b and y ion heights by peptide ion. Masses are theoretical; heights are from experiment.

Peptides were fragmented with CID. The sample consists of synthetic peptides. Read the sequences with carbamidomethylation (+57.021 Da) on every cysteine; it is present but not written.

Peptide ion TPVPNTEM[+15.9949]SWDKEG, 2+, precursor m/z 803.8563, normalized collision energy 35
[298.176,20] b3
[333.177,7] y3
[395.229,1] b4
[448.204,7] y4
[499.200,1] y8(2+)
[509.272,2] b5
[610.320,1] b6
[634.283,4] y5
[655.272,48] y11(2+)
[701.819,2] b12(2+)
[704.806,43] y12(2+)
[721.315,9] y6
[739.362,11] b7
[753.332,8] y13(2+)
[766.340,44] b13(2+)
[868.351,8] y7
[886.398,4] b8
[973.430,5] b9
[997.393,3] y8
[1098.441,5] y9
[1159.509,9] b10
[1212.484,4] y10
[1274.536,26] b11
[1309.536,100] y11
[1402.631,3] b12
[1408.605,5] y12
[1505.658,1] y13

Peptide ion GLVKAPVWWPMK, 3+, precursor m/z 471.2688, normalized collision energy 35
[147.113,1] y1
[171.113,6] b2
[188.107,1] y3(2+)
[235.160,1] b5(2+)
[270.181,4] b3
[278.153,1] y2
[281.146,3] y4(2+)
[283.687,13] b6(2+)
[333.221,8] b7(2+)
[374.186,42] y5(2+)
[375.206,18] y3
[398.276,2] b4
[426.261,16] b8(2+)
[507.765,1] y8(2+)
[519.300,12] b9(2+)
[561.285,20] y4
[566.366,7] b6
[567.827,3] b10(2+)
[571.813,9] y9(2+)
[621.347,100] y10(2+)
[633.347,4] b11(2+)
[665.434,27] b7
[747.365,30] y5
[846.433,1] y6
[851.514,8] b8
[943.486,1] y7
[1014.523,1] y8
[1037.593,1] b9

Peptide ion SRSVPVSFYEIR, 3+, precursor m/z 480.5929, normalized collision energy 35
[175.119,2] y1
[209.126,1] y3(2+)
[215.624,1] b4(2+)
[244.140,1] b2
[264.150,35] b5(2+)
[288.203,16] y2
[290.658,14] y4(2+)
[313.685,32] b6(2+)
[357.201,41] b7(2+)
[364.192,51] y5(2+)
[407.708,100] y6(2+)
[417.246,43] y3
[430.735,65] b8(2+)
[457.243,1] y7(2+)
[505.769,5] y8(2+)
[512.267,20] b9(2+)
[527.294,1] b5
[555.303,1] y9(2+)
[576.788,13] b10(2+)
[580.309,94] y4
[598.819,1] y10(2+)
[626.362,56] b6
[633.330,6] b11(2+)
[713.394,27] b7
[727.377,27] y5
[814.409,37] y6
[860.462,9] b8
[913.478,1] y7
[1023.526,1] b9
[1152.568,1] b10

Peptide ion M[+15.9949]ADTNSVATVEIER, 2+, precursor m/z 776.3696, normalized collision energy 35
[219.080,2] b2
[304.162,13] y2
[334.107,10] b3
[409.224,2] y7(2+)
[417.246,24] y3
[435.154,9] b4
[502.275,8] y9(2+)
[546.288,67] y4
[549.197,13] b5
[559.296,9] y10(2+)
[636.229,13] b6
[645.357,41] y5
[667.333,5] y12(2+)
[702.852,25] y13(2+)
[735.298,43] b7
[746.404,68] y6
[806.335,13] b8
[817.441,100] y7
[907.383,11] b9
[916.510,19] y8
[1003.542,25] y9
[1006.451,18] b10
[1117.585,20] y10
[1135.494,9] b11
[1218.632,12] y11
[1248.578,5] b12
[1333.659,8] y12
[1377.620,13] b13
[1404.697,2] y13

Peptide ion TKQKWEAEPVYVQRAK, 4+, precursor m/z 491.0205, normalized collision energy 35
[147.113,2] y1
[168.108,1] y4(3+)
[201.131,3] y5(3+)
[218.150,2] y2
[224.799,1] b5(3+)
[230.150,19] b2
[243.655,4] b4(2+)
[251.658,3] y4(2+)
[255.485,1] y6(3+)
[267.813,2] b6(3+)
[291.492,1] b7(3+)
[301.193,18] y5(2+)
[320.859,9] y8(3+)
[336.695,14] b5(2+)
[358.208,16] b3
[366.857,2] b9(3+)
[374.251,24] y3
[382.724,47] y6(2+)
[387.552,6] y10(3+)
[399.880,2] b10(3+)
[401.216,16] b6(2+)
[430.566,3] y11(3+)
[432.259,6] y7(2+)
[436.735,10] b7(2+)
[454.235,4] b11(3+)
[480.785,91] y8(2+)
[486.303,1] b4
[492.593,1] y12(3+)
[501.256,27] b8(2+)
[502.310,75] y4
[529.944,5] b13(3+)
[535.291,17] y13(3+)
[545.306,14] y9(2+)
[549.783,46] b9(2+)
[580.825,100] y10(2+)
[581.977,30] b14(3+)
[599.317,56] b10(2+)
[601.378,64] y5
[605.656,18] b15(3+)
[620.676,22] y15(3+)
[645.346,55] y11(2+)
[672.383,23] b5
[680.848,64] b11(2+)
[730.383,7] b12(2+)
[738.386,53] y12(2+)
[764.441,44] y6
[794.412,3] b13(2+)
[801.425,2] b6
[802.433,4] y13(2+)
[863.510,2] y7
[866.462,1] y14(2+)
[872.462,4] b7
[960.562,6] y8
[1001.505,6] b8
[1089.605,1] y9
[1160.642,1] y10
[1197.626,1] b10

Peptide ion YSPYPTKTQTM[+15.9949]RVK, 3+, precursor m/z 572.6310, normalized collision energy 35
[246.181,1] y2
[251.103,7] b2
[275.163,1] y4(2+)
[325.686,1] y5(2+)
[348.155,1] b3
[389.716,1] y6(2+)
[419.211,1] b7(2+)
[440.239,1] y7(2+)
[504.287,1] y8(2+)
[511.219,1] b4
[533.764,1] b9(2+)
[549.318,1] y4
[584.288,1] b10(2+)
[603.337,31] y10(2+)
[608.271,1] b5
[650.365,1] y5
[684.869,8] y11(2+)
[709.319,1] b6
[733.395,100] y12(2+)
[735.856,1] b12(2+)
[776.911,6] y13(2+)
[785.390,1] b13(2+)
[837.414,1] b7
[879.472,1] y7
[1007.567,1] y8
[1066.520,1] b9

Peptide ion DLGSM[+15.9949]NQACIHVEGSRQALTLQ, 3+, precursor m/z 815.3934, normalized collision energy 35
[229.118,1] b2
[260.160,7] y2
[286.140,2] b3
[361.208,10] y3
[373.172,2] b4
[415.248,1] y7(2+)
[474.292,5] y4
[487.275,1] y9(2+)
[520.207,3] b5
[545.329,2] y5
[551.796,1] y10(2+)
[601.330,1] y11(2+)
[622.263,3] b11(2+)
[634.250,3] b6
[671.798,4] b12(2+)
[673.388,3] y6
[726.402,7] y13(2+)
[736.319,4] b13(2+)
[762.309,13] b7
[764.830,2] b14(2+)
[806.417,15] y14(2+)
[808.346,1] b15(2+)
[829.489,2] y7
[833.346,8] b8
[841.936,30] y15(2+)
[886.396,5] b16(2+)
[905.965,11] y16(2+)
[916.521,2] y8
[950.425,8] b17(2+)
[962.987,42] y17(2+)
[973.543,8] y9
[985.944,21] b18(2+)
[993.376,3] b9
[1036.504,34] y18(2+)
[1042.486,69] b19(2+)
[1080.020,13] y19(2+)
[1093.010,58] b20(2+)
[1102.585,6] y10
[1106.460,2] b10
[1108.531,49] y20(2+)
[1149.552,100] b21(2+)
[1165.073,1] y21(2+)
[1201.654,2] y11
[1243.519,1] b11
[1338.712,1] y12
[1342.588,1] b12
[1451.797,1] y13
[1471.630,1] b13
[1528.652,1] b14
[1611.827,1] y14
[1682.864,1] y15
[1771.785,1] b16
[1899.844,1] b17

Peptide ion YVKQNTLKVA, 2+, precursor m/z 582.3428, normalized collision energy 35
[189.123,2] y2
[263.139,6] b2
[317.171,6] b5(2+)
[317.218,6] y3
[323.200,1] y6(2+)
[387.229,1] y7(2+)
[391.234,1] b3
[424.237,1] b7(2+)
[430.302,1] y4
[451.277,20] y8(2+)
[488.285,12] b8(2+)
[500.811,2] y9(2+)
[519.293,8] b4
[531.350,3] y5
[537.819,100] b9(2+)
[633.336,2] b5
[645.393,2] y6
[734.383,1] b6
[773.452,6] y7
[847.467,14] b7
[901.547,7] y8
[975.562,8] b8
[1000.615,1] y9

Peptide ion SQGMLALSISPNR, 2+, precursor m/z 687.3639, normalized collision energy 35
[216.098,4] b2
[273.119,7] b3
[289.162,7] y2
[337.185,4] y6(2+)
[386.215,50] y3
[404.160,3] b4
[429.246,3] y8(2+)
[473.247,100] y4
[517.244,15] b5
[551.308,3] y10(2+)
[579.819,4] y11(2+)
[586.331,42] y5
[588.281,23] b6
[673.363,73] y6
[701.365,22] b7
[786.447,36] y7
[788.397,19] b8
[857.484,41] y8
[901.481,22] b9
[970.568,27] y9
[988.513,26] b10
[1085.566,10] b11
[1101.609,3] y10
[1158.630,19] y11
[1199.609,10] b12

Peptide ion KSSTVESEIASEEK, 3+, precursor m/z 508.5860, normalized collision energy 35
[147.113,1] y1
[152.087,1] b3(2+)
[202.611,1] b4(2+)
[203.103,1] y3(2+)
[216.134,1] b2
[246.619,1] y4(2+)
[252.145,1] b5(2+)
[276.155,6] y2
[282.137,5] y5(2+)
[303.166,1] b3
[316.666,6] b6(2+)
[338.679,17] y6(2+)
[360.182,4] b7(2+)
[403.201,3] y7(2+)
[404.214,3] b4
[405.198,12] y3
[424.703,38] b8(2+)
[446.717,12] y8(2+)
[481.245,55] b9(2+)
[492.230,67] y4
[503.282,2] b5
[511.238,1] y9(2+)
[516.764,16] b10(2+)
[560.280,15] b11(2+)
[560.772,15] y10(2+)
[563.267,100] y5
[611.296,2] y11(2+)
[624.801,7] b12(2+)
[632.325,17] b6
[654.812,1] y12(2+)
[676.351,41] y6
[689.323,25] b13(2+)
[698.328,1] y13(2+)
[719.357,4] b7
[805.394,4] y7
[848.400,34] b8
[892.426,5] y8
[961.484,5] b9
[1021.468,1] y9
[1032.521,1] b10
[1119.553,1] b11
[1120.537,1] y10
[1248.595,1] b12

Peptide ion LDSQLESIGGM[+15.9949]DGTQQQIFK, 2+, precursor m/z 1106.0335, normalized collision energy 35
[316.150,1] b3
[407.265,3] y3
[444.209,3] b4
[535.324,7] y4
[557.293,3] b5
[606.290,1] y10(2+)
[663.311,6] y12(2+)
[663.382,6] y5
[686.336,10] b6
[719.853,1] y13(2+)
[763.369,1] y14(2+)
[773.368,6] b7
[791.441,5] y6
[884.433,5] y16(2+)
[886.452,16] b8
[892.489,4] y7
[943.473,4] b9
[948.462,3] y17(2+)
[949.510,18] y8
[991.978,8] y18(2+)
[1000.495,1] b10
[1049.491,2] y19(2+)
[1064.537,15] y9
[1147.530,4] b11
[1211.573,5] y10
[1262.557,12] b12
[1268.594,20] y11
[1319.578,1] b13
[1325.615,100] y12
[1420.626,4] b14
[1438.699,12] y13
[1525.732,34] y14
[1548.685,4] b15
[1654.774,12] y15
[1676.743,4] b16
[1767.858,3] y16
[1804.802,4] b17
[1917.886,9] b18
[1982.949,1] y18